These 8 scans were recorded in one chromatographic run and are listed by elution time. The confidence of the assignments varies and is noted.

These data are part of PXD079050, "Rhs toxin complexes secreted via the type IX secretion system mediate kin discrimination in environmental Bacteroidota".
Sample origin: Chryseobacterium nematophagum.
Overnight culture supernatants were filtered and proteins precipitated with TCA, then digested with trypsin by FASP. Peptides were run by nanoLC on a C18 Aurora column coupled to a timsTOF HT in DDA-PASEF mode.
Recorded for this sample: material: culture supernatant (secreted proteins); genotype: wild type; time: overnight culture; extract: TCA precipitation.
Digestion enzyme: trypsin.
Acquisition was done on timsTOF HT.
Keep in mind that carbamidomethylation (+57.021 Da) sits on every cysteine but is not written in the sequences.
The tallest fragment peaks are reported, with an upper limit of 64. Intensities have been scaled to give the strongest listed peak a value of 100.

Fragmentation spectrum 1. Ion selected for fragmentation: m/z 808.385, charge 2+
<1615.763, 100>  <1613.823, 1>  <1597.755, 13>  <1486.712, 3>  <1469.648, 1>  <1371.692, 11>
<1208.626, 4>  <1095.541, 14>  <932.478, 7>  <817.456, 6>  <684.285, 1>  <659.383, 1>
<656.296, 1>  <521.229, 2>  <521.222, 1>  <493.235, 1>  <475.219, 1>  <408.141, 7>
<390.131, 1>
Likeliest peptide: EN(+0.98)YIYDSANRLEK
Match confidence: high, 98%
Alternatives: none found
Peaks accounted for: [(1615.763, "p"), (1095.541, "y9"), (1371.692, "y11"), (932.478, "y8"), (408.141, "b3"), (817.456, "y7"), (1208.626, "y10"), (1486.712, "y12"), (521.222, "b4"), (1469.648, "b12"), (390.131, "b3-18"), (659.383, "y5"), (684.285, "b5")]

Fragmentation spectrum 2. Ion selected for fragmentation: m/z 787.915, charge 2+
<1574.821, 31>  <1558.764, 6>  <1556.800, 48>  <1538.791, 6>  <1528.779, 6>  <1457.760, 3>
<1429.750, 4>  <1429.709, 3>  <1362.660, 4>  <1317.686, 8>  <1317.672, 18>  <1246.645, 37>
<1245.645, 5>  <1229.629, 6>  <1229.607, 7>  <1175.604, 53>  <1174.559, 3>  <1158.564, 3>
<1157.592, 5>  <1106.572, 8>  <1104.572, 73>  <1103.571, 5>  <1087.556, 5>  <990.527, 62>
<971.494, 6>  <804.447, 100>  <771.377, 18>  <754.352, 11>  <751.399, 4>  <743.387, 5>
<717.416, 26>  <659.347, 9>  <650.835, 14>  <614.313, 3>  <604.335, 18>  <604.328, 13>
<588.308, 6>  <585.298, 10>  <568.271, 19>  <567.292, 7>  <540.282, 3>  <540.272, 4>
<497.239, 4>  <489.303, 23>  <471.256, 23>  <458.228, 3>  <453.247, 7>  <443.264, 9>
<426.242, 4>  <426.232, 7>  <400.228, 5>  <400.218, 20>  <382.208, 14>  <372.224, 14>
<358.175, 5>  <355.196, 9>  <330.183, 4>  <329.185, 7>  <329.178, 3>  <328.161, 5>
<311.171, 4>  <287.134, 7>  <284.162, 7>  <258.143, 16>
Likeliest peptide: SGIAAANWSIDTGALK
Match confidence: high, 99%
Alternatives: none found
Peaks accounted for: [(804.447, "y8"), (1104.572, "y10"), (990.527, "y9"), (1175.604, "y11"), (1246.645, "y12"), (1574.821, "p"), (717.416, "y7"), (471.256, "b6"), (489.303, "y5"), (400.218, "b5"), (568.271, "b7-17"), (771.377, "b8"), (258.143, "b3"), (382.208, "b5-18"), (650.835, "y13-17^2"), (372.224, "a5"), (604.328, "y6"), (754.352, "b8-17"), (585.298, "b7"), (443.264, "a6"), (659.347, "y13^2"), (1317.686, "y13"), (453.247, "b6-18"), (329.185, "b4"), (567.292, "b7-18"), (1229.607, "y12-17"), (971.494, "b10"), (588.308, "y11^2"), (1157.592, "y11-18"), (1087.556, "y10-17"), (328.161, "int(AAAN)"), (743.387, "a8"), (311.171, "b4-18"), (1158.564, "y11-17")]

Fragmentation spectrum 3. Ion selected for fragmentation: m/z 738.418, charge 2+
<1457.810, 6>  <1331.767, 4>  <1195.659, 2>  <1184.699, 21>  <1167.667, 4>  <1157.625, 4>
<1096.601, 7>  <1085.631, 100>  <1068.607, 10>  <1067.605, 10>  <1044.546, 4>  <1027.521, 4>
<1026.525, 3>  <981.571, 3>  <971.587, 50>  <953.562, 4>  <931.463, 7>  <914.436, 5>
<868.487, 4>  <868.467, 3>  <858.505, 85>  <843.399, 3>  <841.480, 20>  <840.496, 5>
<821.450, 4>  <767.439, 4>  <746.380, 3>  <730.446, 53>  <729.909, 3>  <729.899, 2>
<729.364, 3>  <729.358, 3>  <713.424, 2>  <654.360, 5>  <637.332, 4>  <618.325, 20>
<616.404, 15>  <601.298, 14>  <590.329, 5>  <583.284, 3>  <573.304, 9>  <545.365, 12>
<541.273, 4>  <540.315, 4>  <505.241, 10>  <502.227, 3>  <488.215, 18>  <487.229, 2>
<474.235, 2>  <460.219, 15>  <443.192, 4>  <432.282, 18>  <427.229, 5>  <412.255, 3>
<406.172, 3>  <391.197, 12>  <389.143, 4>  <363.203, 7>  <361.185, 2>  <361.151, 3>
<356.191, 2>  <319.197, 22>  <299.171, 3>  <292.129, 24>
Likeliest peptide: SGFVNLQNALIATK
Match confidence: high, 99%
Alternatives: none found
Peaks accounted for: [(1085.631, "y10"), (858.505, "y8"), (730.446, "y7"), (971.587, "y9"), (292.129, "b3"), (319.197, "y3"), (1184.699, "y11"), (618.325, "b6"), (841.480, "y8-17"), (488.215, "b5-17"), (432.282, "y4"), (616.404, "y6"), (601.298, "b6-17"), (545.365, "y5"), (391.197, "b4"), (1068.607, "y10-17"), (505.241, "b5"), (363.203, "a4"), (931.463, "b9"), (427.229, "int(LQNA)"), (590.329, "a6"), (914.436, "b9-17"), (840.496, "y8-18"), (1044.546, "b10"), (1331.767, "y12"), (1027.521, "b10-17"), (1157.625, "b11"), (1167.667, "y11-17"), (299.171, "int(NAL)"), (843.399, "b8-17"), (746.380, "b7"), (412.255, "int(NALI)"), (729.358, "b7-17"), (356.191, "int(NLQ)"), (361.185, "int(FVN)"), (713.424, "y7-17"), (729.899, "p-17^2"), (487.229, "b5-18")]

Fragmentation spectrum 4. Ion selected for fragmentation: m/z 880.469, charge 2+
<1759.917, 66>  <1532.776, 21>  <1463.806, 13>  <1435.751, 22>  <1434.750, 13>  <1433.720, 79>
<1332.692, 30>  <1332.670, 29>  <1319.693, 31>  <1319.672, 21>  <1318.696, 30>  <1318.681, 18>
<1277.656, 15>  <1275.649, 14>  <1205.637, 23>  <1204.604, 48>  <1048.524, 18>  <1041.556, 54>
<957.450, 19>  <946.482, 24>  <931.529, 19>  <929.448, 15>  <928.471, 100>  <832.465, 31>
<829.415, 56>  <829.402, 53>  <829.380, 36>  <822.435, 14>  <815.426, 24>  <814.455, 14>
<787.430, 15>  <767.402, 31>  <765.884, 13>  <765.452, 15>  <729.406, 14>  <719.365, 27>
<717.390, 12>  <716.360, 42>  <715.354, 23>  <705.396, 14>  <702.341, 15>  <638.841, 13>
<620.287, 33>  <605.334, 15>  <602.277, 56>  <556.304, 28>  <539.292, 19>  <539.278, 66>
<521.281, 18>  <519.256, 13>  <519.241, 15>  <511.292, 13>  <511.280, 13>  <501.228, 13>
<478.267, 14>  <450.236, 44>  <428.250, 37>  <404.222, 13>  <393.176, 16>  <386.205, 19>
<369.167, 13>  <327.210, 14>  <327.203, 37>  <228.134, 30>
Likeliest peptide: none found

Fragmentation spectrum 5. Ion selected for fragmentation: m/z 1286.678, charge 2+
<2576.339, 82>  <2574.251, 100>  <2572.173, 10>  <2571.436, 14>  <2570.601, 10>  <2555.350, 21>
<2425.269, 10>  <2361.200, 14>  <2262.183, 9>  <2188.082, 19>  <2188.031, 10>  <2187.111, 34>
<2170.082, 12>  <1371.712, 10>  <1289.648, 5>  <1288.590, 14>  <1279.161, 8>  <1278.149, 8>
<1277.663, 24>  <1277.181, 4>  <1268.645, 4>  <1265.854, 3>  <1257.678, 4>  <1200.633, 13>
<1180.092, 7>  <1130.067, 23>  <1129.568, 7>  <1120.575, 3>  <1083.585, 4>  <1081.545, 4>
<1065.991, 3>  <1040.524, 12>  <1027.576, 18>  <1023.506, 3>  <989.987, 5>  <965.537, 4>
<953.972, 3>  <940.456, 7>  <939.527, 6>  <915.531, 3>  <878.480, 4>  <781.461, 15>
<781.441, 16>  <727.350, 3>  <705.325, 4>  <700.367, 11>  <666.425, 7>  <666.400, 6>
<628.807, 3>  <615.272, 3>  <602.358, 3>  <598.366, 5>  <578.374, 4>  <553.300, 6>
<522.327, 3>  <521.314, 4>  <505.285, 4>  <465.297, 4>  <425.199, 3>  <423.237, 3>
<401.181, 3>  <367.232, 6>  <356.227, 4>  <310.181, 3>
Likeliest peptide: LVTAPLAN(+0.98)GTFNTQDLTLFKDYK isolated at M+1
Match confidence: fairly high, 90%
Alternatives: none found
Peaks accounted for: [(2187.111, "y19"), (1277.663, "p-17^2"), (1130.067, "y20^2 iso1"), (1027.576, "y8"), (781.441, "b8"), (1200.633, "b12"), (2170.082, "y19-17"), (700.367, "y5"), (2425.269, "b22"), (1371.712, "y11"), (2262.183, "b21"), (666.425, "b7"), (1180.092, "y21^2"), (1129.568, "y20^2"), (553.300, "y4"), (367.232, "b4-18"), (939.527, "b10"), (1277.181, "p-18^2"), (425.199, "y3"), (1120.575, "y20-18^2"), (310.181, "y2")]

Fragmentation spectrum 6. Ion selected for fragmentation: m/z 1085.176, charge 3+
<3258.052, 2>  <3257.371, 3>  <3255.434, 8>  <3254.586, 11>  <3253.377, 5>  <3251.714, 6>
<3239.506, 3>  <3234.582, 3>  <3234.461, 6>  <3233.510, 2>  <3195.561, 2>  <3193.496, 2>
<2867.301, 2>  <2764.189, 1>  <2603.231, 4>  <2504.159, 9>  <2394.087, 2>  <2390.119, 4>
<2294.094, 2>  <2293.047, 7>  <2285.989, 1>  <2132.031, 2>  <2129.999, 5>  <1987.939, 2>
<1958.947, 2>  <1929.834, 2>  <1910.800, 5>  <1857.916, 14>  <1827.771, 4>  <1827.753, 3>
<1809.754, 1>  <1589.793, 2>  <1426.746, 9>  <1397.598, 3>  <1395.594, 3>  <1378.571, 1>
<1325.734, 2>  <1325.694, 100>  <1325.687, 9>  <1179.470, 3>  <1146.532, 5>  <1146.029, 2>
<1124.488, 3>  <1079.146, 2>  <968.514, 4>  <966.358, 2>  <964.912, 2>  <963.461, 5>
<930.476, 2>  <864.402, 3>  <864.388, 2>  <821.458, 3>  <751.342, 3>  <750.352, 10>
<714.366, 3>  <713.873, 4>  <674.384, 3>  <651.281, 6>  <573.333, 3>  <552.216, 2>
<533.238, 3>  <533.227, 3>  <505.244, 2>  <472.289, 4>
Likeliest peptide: YEMQVVNVCN(+0.98)GTPGNYTPPYFFTTPTVR
Match confidence: fairly high, 95%
Alternatives: none found
Peaks accounted for: [(1857.916, "y16"), (750.352, "b6"), (2504.159, "y22"), (1426.746, "y12"), (1325.687, "y11"), (651.281, "b5"), (963.461, "b8"), (1910.800, "b17-18"), (1146.532, "y20^2 iso1"), (2390.119, "y21"), (1827.771, "b16"), (968.514, "y8"), (2603.231, "y23"), (472.289, "y4"), (713.873, "y12^2"), (821.458, "y7"), (533.238, "int(PGNYT)"), (674.384, "y6"), (573.333, "y5"), (864.388, "b7"), (1146.029, "y20^2"), (1958.947, "y17"), (1589.793, "y13"), (552.216, "b4"), (505.244, "int(PPYF)"), (2764.189, "b24-18"), (1809.754, "b16-18"), (1378.571, "b12-18"), (2285.989, "b20")]

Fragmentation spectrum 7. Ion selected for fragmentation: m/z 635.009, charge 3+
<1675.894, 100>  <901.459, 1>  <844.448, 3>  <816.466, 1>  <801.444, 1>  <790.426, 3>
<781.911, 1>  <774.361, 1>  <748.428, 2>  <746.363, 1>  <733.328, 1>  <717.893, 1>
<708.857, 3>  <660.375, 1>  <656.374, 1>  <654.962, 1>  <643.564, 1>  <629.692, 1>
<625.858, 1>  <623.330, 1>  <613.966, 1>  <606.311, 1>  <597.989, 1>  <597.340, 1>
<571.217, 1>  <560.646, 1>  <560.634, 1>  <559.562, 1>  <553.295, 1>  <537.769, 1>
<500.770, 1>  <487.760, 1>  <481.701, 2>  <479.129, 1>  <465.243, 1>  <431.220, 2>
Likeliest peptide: no peptide assigned

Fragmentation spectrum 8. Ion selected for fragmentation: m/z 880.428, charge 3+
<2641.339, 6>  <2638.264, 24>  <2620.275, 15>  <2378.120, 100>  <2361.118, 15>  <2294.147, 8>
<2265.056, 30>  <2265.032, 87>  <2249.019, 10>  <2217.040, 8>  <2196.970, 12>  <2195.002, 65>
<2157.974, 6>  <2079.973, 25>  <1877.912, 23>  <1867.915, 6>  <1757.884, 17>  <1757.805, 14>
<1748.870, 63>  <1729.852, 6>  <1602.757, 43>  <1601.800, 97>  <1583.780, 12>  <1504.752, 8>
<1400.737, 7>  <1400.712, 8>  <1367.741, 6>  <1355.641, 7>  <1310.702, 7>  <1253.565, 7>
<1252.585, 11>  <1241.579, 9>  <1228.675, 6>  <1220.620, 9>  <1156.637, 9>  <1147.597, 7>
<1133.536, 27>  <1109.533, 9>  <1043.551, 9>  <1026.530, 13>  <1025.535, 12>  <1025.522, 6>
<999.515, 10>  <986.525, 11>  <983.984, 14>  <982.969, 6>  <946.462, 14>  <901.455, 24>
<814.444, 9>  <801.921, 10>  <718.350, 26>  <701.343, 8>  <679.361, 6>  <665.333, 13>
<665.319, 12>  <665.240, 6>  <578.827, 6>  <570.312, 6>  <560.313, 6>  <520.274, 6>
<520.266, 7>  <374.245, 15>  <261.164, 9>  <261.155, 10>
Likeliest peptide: FLLADN(+0.98)SEFPEDLFVVHTEYPR
Match confidence: fairly high, 95%
Alternatives: none found
Peaks accounted for: [(1601.800, "y13"), (2195.002, "y18"), (1748.870, "y14"), (2079.973, "y17"), (901.455, "y7"), (1877.912, "y15"), (374.245, "b3"), (2361.118, "y20-18"), (1583.780, "y13-18"), (2249.019, "y19-17"), (261.164, "b2"), (1504.752, "y12"), (1147.597, "y9"), (560.313, "b5"), (982.969, "y16^2")]